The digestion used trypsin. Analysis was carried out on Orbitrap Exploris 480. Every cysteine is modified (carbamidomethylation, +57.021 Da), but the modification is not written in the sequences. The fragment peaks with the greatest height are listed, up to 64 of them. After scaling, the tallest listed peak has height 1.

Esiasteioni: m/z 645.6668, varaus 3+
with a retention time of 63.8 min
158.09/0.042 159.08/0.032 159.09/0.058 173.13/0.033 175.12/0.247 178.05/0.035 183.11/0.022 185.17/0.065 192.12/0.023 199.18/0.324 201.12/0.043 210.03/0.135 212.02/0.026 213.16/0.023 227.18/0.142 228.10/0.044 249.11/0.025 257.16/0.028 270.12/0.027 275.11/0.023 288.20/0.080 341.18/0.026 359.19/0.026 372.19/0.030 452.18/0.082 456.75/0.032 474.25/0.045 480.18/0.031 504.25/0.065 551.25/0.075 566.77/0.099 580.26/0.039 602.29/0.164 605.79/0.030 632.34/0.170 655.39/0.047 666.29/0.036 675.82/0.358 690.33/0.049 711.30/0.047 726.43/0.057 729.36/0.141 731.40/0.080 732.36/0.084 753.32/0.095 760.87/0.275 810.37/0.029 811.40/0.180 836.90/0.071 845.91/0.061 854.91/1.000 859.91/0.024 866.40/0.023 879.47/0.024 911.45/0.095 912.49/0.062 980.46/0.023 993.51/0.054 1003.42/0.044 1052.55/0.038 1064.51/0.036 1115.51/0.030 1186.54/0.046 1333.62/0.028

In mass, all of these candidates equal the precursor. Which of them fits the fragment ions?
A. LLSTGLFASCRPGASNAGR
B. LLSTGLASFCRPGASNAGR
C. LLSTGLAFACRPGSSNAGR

It is A, LLSTGLFASCRPGASNAGR.

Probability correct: 99%
Ions assigned:
158.09,y1-NH3
159.08,TG internal
173.13,LS-CO internal
175.12,y1
183.11,LS-H2O internal
199.18,a2
201.12,LS internal
227.18,b2
359.19,LSTG internal
504.25,y5
566.77,y11++
602.29,y12++
675.82,y13++
729.36,y8
732.36,y14++
760.87,y15++
811.40,y16++
845.91,y17-H2O++
854.91,y17++
911.45,y18++
1115.51,y11-NH3
1186.54,y12-NH3
1333.62,y13-NH3